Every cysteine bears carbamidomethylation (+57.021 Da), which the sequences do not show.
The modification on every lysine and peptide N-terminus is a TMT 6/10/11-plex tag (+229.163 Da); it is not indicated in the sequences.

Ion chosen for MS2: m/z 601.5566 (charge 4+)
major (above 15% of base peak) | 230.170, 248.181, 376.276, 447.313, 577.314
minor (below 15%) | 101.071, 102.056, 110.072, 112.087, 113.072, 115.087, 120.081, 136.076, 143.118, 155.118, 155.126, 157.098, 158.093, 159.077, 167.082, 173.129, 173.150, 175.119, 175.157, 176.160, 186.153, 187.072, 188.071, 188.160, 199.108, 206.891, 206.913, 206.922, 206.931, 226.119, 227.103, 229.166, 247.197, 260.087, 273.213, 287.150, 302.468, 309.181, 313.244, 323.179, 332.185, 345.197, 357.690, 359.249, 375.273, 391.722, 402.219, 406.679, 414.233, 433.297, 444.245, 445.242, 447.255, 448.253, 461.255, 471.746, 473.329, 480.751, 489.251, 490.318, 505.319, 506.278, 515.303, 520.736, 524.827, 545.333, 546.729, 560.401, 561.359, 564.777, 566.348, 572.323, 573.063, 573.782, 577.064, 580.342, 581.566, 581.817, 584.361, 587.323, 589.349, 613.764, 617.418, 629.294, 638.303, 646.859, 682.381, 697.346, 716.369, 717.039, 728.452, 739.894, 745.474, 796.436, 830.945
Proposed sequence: DGSRS(ph)LDADEFRQGLAK
Confidence: 98%
Alternatives: none close
Modified residues: phosphorylation on S5 | Elemental formula: C93[13C]8H166N27[15N]2O36P | Bonds covered: 15 of 16 | Protein: Calcyphosin (CAPS, Q13938) | Location: 122-138 | Measured neutral mass: 2402.197 Da | Residues whose order the peaks leave open: F11-R12
Assigned peaks: 101.071 (immonium Q) | 102.056 (immonium E) | 112.087 (immonium R-NH3) | 120.081 (immonium F) | 159.077 (int(DA-CO)) | 187.072 (int(DA)) | 230.170 (tag ion) | 323.179 (b4^2) | 345.197 (b1) | 357.690 (b5-H3PO4^2) | 359.249 (y1-NH3) | 376.276 (y1) | 402.219 (b2) | 406.679 (b5^2) | 414.233 (b6-H3PO4^2) | 447.313 (y2) | 461.255 (a3) | 471.746 (b7-H3PO4^2) | 489.251 (b3) | 520.736 (b7^2) | 524.827 (y7^2) | 560.401 (y3) | 564.777 (b9-H3PO4^2) | 577.064 (p-H3PO4^4) | 577.314 (p-H3PO4^4 13C) | 580.342 (y8-H2O^2) | 589.349 (y8^2) | 613.764 (b9^2) | 617.418 (y4) | 629.294 (b10-H3PO4^2) | 646.859 (y9^2) | 682.381 (y10^2) | 728.452 (y5-NH3) | 739.894 (y11^2) | 745.474 (y5) | 796.436 (y12^2) | 830.945 (y13-H3PO4^2)

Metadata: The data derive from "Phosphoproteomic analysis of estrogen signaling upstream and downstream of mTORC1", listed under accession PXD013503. Sampled organism(s): Homo sapiens. Sample conditions: strain: MCF-7; material: cells; mixed conditions: estrogen; estrogen plus rapamycin. For these measurements the instrument was Q Exactive.